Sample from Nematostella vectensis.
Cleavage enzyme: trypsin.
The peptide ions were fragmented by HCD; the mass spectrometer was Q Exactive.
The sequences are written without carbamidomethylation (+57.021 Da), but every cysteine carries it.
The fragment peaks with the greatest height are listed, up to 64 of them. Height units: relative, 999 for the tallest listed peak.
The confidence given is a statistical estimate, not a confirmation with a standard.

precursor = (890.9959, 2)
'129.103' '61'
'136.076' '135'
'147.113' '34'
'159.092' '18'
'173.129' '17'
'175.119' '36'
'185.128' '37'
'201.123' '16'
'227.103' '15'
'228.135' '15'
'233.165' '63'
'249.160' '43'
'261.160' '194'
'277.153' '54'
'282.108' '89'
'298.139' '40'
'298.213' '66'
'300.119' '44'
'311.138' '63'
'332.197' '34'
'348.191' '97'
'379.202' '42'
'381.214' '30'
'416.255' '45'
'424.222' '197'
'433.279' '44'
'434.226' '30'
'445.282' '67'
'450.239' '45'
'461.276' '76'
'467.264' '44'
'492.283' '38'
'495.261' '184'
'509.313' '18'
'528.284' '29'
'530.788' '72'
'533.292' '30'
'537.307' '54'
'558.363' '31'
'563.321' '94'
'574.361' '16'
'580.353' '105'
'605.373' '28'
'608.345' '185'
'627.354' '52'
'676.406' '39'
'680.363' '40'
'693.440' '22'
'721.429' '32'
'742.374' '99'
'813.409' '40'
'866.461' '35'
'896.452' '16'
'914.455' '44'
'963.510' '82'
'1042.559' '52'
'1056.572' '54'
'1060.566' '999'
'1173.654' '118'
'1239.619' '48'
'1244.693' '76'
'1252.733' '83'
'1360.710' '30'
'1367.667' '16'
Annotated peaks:
* 129.103 = y1-18
* 136.076 = immonium Y
* 147.113 = y1
* 185.128 = internal-LA
* 233.165 = a2
* 249.160 = internal-YL-28
* 261.160 = b2
* 277.153 = internal-YL
* 298.213 = internal-LAL
* 311.138 = internal-FY
* 348.191 = internal-YLA
* 381.214 = internal-PPSV
* 424.222 = b3
* 434.226 = y4
* 461.276 = internal-YLAL
* 495.261 = internal-FYLA
* 509.313 = a4
* 528.284 = internal-PPSVF
* 530.788 = y10^2
* 533.292 = y5
* 537.307 = b4
* 580.353 = a5
* 608.345 = b5
* 627.354 = internal-PPSVFV
* 680.363 = y6
* 721.429 = b6
* 866.461 = y8
* 963.510 = y9
* 1042.559 = y10-18
* 1060.566 = y10
* 1173.654 = y11
* 1244.693 = y12
Possible peptides: {"LFYLALPPSVFVDATK": "very high"}
PTMs: none
Calculated monoisotopic mass: 1779.9811 Da
Precursor mass error: -2.2 ppm
Matched intensity: 72%
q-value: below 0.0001
Source protein: Glucose-6-phosphate 1-dehydrogenase (NEMVEDRAFT_v1g246951, A7SRK6)
Residues: 70-85
Taxon: Nematostella vectensis
Observed mass: 1779.977 Da